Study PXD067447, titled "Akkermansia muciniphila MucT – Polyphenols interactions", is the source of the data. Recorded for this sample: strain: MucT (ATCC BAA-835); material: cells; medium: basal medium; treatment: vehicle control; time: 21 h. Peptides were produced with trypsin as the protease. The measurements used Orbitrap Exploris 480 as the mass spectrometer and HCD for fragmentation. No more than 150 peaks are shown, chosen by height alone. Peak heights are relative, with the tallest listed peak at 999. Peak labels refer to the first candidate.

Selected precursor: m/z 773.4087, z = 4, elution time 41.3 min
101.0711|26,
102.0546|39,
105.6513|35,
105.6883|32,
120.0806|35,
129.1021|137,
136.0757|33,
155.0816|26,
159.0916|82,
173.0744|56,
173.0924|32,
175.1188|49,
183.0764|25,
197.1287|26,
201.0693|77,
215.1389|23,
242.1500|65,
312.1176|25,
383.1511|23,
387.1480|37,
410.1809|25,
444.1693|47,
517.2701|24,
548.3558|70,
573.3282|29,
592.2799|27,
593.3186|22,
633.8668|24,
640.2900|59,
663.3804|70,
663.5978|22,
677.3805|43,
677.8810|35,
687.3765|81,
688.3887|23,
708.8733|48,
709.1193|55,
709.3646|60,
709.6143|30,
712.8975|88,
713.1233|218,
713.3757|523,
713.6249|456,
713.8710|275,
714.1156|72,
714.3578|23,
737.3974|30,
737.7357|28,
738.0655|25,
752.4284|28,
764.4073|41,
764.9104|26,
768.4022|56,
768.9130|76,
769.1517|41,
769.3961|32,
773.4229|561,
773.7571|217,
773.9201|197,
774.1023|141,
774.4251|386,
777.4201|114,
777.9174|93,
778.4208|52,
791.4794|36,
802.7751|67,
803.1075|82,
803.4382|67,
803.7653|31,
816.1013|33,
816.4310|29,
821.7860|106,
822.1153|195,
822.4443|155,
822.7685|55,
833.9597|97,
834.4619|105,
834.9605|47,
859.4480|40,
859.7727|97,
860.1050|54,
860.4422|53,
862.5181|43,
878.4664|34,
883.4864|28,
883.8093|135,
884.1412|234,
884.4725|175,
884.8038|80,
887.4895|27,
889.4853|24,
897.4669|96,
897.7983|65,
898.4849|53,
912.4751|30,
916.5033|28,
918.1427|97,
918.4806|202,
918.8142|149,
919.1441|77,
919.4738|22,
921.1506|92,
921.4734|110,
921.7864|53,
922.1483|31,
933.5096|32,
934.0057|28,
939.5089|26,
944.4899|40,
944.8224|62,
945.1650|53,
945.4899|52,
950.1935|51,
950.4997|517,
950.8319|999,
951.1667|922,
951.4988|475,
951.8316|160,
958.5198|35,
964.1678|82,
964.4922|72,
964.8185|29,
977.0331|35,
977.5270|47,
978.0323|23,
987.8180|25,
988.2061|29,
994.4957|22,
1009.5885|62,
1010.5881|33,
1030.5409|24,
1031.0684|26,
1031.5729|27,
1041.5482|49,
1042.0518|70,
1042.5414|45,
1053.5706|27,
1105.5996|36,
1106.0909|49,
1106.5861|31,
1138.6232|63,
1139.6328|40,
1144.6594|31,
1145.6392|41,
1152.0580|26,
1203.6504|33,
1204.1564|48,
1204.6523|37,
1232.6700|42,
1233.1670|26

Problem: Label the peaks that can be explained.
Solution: 175.1188 = y1 | 548.3558 = y4 | 663.3804 = y5 | 791.4794 = y6 | 862.5181 = y7 | 1009.5885 = y8 | 1138.6232 = y9 | 633.8668 = y10^2 | 677.3805 = y11^2 | 712.8975 = y12^2 | 777.4201 = y13^2 | 833.9597 = y14^2 | 933.5096 = y16^2 | 977.0331 = y17^2 | 1041.5482 = y18^2 | 1105.5996 = y19^2 | 737.3974 = y19^3 | 1203.6504 = y21^2 | 802.7751 = y21^3 | 821.7860 = y22^3 | 883.8093 = y23^3 | 918.1427 = y24^3 | 950.4997 = y25^3 | 713.1233 = y25^4 | 988.2061 = y26^3 | 242.1500 = b3 | 769.3961 = b15^2 | 768.4022 = y13-18^2 | 889.4853 = y15-17^2 | 101.0711 = a2 | 768.9130 = precursor-18^4 | 769.1517 = precursor-17^4 | 387.1480 = PCW internal | 444.1693 = PCWG internal | 640.2900 = PCWGPV internal | 102.0546 = immonium E | 120.0806 = immonium F | 159.0916 = immonium W | 677.8810 = y11^2 isotope | 713.3757 = y25^4 isotope | 713.6249 = y25^4 2nd isotope | 713.8710 = y25^4 3rd isotope | 737.7357 = y19^3 isotope | 738.0655 = y19^3 2nd isotope | 777.9174 = y13^2 isotope | 778.4208 = y13^2 2nd isotope | 803.1075 = y21^3 isotope | 803.4382 = y21^3 2nd isotope | 803.7653 = y21^3 3rd isotope | 822.1153 = y22^3 isotope | 822.4443 = y22^3 2nd isotope | 834.4619 = y14^2 isotope | 834.9605 = y14^2 2nd isotope | 884.1412 = y23^3 isotope | 884.4725 = y23^3 2nd isotope | 884.8038 = y23^3 3rd isotope | 918.4806 = y24^3 isotope | 918.8142 = y24^3 2nd isotope | 919.1441 = y24^3 3rd isotope | 934.0057 = y16^2 isotope | 950.8319 = y25^3 isotope | 951.1667 = y25^3 2nd isotope | 951.4988 = y25^3 3rd isotope | 977.5270 = y17^2 isotope | 978.0323 = y17^2 2nd isotope | 1010.5881 = y8 isotope | 1042.0518 = y18^2 isotope | 1139.6328 = y9 isotope | 1204.1564 = y21^2 isotope | 1204.6523 = y21^2 2nd isotope

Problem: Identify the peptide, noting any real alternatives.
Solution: AGIPCWGPVKESAQLEASKEFAKDFLLR (confidence 99%)